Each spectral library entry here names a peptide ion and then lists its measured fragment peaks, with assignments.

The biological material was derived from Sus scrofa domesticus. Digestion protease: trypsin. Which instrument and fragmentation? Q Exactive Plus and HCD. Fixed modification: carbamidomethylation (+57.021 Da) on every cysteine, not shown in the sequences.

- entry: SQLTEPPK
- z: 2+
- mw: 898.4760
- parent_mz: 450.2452
m/z         intensity % label
-----------------------------------
101.071     4           imm Q
102.055     2           imm E
103.021     3
105.066     44
110.071     8
120.081     6
129.102     11          y1-H2O
130.050     3
130.086     3           y1-NH3
136.076     7
144.956     2
145.794     3
147.076     4
147.112     10          y1
160.043     3
164.034     3
171.076     3
175.119     5
178.053     21
181.061     18
188.103     5           a2
197.129     3           internal-LT-H2O
198.087     3           b2-H2O
199.071     10          b2-NH3
202.082     4
203.019     3
208.953     3
210.025     4
210.950     5
215.139     3           internal-LT
216.098     62          b2
223.045     8
226.118     3
226.155     4           y2-H2O
227.103     4           internal-EP
239.040     6
244.165     19          y2
246.126     3
272.171     8
273.117     3
312.156     3           b3-NH3
320.919     3
323.207     7           y3-H2O
329.181     6           b3
341.218     100         y3
346.181     3
364.691     3
418.215     5
423.722     3
432.063     3
452.250     9           y4-H2O
470.260     5           y4
498.265     12
513.348     3
571.307     20          y5
666.382     6           y6-H2O
684.392     65          y6
694.266     3
698.346     3
704.430     2
731.335     3
785.329     5
795.423     10          y7-NH3
803.377     3
Conf.: 99%